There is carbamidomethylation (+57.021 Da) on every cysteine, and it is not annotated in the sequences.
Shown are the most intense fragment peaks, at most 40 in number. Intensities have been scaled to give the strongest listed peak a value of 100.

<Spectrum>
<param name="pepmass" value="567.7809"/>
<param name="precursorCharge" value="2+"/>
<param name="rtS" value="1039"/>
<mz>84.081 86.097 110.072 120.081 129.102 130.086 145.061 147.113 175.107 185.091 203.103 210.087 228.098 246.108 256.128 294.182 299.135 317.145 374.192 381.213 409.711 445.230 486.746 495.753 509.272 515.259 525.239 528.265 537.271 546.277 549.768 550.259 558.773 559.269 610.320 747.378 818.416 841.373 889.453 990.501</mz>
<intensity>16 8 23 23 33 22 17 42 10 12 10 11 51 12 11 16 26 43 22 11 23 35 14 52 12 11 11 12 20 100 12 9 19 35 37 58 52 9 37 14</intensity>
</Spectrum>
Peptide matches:
- (carb)-TTAAHTQSFK [99%]
Modified residues: carbamylation on the N-terminus | Molecular formula: C48H75N15O17 | Theoretical neutral mass: 1133.5465 Da | Precursor error: +0.6 ppm | Backbone bonds with an ion: 9 of 9 | Organism: Homo sapiens
Fragment ions: 84.081 imm K-NH3 | 110.072 imm H | 120.081 imm F | 129.102 y_1-H2O | 130.086 y_1-NH3 | 145.061 b_1 | 147.113 y_1 | 228.098 b_2-H2O | 246.108 b_2 | 294.182 y_2 | 299.135 b_3-H2O | 317.145 b_3 | 374.192 y_6^2 | 381.213 y_3 | 409.711 y_7^2 | 445.230 y_8^2 | 486.746 y_9-H2O^2 | 495.753 y_9^2 | 509.272 y_4 | 525.239 b_5 | 558.773 p-H2O^2 | 559.269 p-NH3^2 | 610.320 y_5 | 747.378 y_6 | 818.416 y_7 | 841.373 b_8 | 889.453 y_8 | 990.501 y_9

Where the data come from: The biological material was derived from Homo sapiens. Sample details: strain: U2OS; treatment: hydroxyurea; time: 24 h; extract: His10-SUMO-2 conjugate purification (denaturing). Digestion protease: trypsin. Fragmentation technique: HCD.